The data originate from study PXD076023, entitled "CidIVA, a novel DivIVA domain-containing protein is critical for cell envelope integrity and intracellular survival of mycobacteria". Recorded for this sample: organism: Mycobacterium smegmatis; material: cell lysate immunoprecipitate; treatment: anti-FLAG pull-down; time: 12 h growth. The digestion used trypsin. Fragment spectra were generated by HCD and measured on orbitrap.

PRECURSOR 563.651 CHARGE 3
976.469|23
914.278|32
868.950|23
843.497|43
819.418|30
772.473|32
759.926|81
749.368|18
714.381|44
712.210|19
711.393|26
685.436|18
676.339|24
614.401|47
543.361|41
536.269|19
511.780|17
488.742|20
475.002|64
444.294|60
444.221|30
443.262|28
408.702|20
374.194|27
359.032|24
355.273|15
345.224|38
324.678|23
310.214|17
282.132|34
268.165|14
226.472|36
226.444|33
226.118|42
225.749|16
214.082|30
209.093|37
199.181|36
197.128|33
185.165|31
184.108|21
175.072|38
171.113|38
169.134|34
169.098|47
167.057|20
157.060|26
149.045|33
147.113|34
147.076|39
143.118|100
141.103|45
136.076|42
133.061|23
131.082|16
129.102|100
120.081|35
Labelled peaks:
- 143.12: a2
- 171.11: b2
- 268.17: b3
- 345.22: y3
- 444.29: y4
- 543.36: y5
- 614.40: y6
- 676.34: b7
- 685.44: y7
- 711.39: y15^2
- 759.93: y16^2
- 772.47: y8
- 843.50: y9
Best hit: AVPAAEHGIASAAVVVAR (firm)
Molecular formula: C74H125N23O22; Theoretical neutral mass: 1687.9370 Da; Explained intensity: 29%; Bond coverage: 10 of 17; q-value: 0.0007; Neutral mass: 1687.931 Da; Residues whose order the peaks leave open: A1-V2, A4-H7, G8-I9, V16-R18